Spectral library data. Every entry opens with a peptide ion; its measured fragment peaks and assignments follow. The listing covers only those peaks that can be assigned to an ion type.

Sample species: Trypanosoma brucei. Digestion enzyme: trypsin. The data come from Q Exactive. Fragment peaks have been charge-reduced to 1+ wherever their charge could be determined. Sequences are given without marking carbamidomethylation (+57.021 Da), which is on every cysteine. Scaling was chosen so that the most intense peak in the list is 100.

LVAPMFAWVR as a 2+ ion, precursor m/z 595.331
104.053	5	imm. M
120.081	22	imm. F
141.102	6	internal AP-CO
159.092	33	imm. W
169.097	9	internal AP
175.119	19	y1
185.165	50	a2
201.105	12	internal PM-CO
213.160	41	b2
229.100	7	internal PM
460.266	3	y3
494.275	3	b5-H2O
531.304	9	y4
678.372	41	y5
809.415	30	y6
906.465	100	y7
977.503	46	y8
Estimated confidence: very high, 99%

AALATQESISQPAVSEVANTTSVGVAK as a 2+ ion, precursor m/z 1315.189
129.102	2	y1-H2O
147.114	2	y1
218.151	4	y2
230.114	6	internal TQ
256.166	9	b3
258.108	4	internal QE
327.202	8	b4
359.157	3	internal TQE
374.241	23	y4
410.243	4	b5-H2O
428.251	8	b5
484.238	2	internal PAVSE
538.300	8	b6-H2O
539.285	4	b6-NH3
556.309	11	b6
560.341	11	y6
661.385	6	y7
667.341	6	b7-H2O
685.355	16	b7
754.371	28	b8-H2O
762.428	10	y8
772.389	13	b8
867.460	25	b9-H2O
876.469	9	y9
885.465	5	b9
947.510	11	y10
954.475	4	b10-H2O
972.492	3	b10
1046.575	7	y11
1082.555	5	b11-H2O
1100.556	2	b11
1262.655	23	y13
1529.819	100	y16
1640.853	2	y17-NH3
1744.928	13	y18
Estimated confidence: very high, 99%

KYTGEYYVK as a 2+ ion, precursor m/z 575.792
101.108	6	a1
129.103	100	y1-H2O
130.087	18	y1-NH3
136.076	39	imm. Y
147.113	31	y1
246.181	12	y2
274.154	3	b2-H2O
288.119	4	internal TGE
292.165	6	b2
350.135	4	internal GEY
409.246	5	y3
451.180	6	internal YTGE
572.310	6	y4
742.338	10	b6
859.420	34	y7
905.400	9	b7
1004.484	6	b8
1022.483	28	y8
1150.582	30	p
Estimated confidence: very high, 99%

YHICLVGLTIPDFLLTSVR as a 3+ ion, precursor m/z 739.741
110.072	3	imm. H
120.081	10	imm. F
136.076	6	imm. Y
143.119	3	internal GL-CO
171.114	3	internal GL
175.120	7	y1
185.093	3	internal PD-CO
187.145	3	internal LT-CO
197.129	2	internal LT-H2O
213.088	12	internal PD
215.140	2	internal LT
301.130	6	b2
360.155	9	internal PDF
361.221	1	y3
414.214	5	b3
462.268	10	y4
473.241	1	internal IPDF
574.245	3	b4
575.351	15	y5
586.324	1	internal PDFLL
687.331	7	b5
688.440	7	y6
786.398	19	b6
835.505	16	y7
843.419	15	b7
950.530	11	y8
956.497	7	b8
1039.538	20	b9-H2O
1047.585	100	y9
Estimated confidence: very high, 99%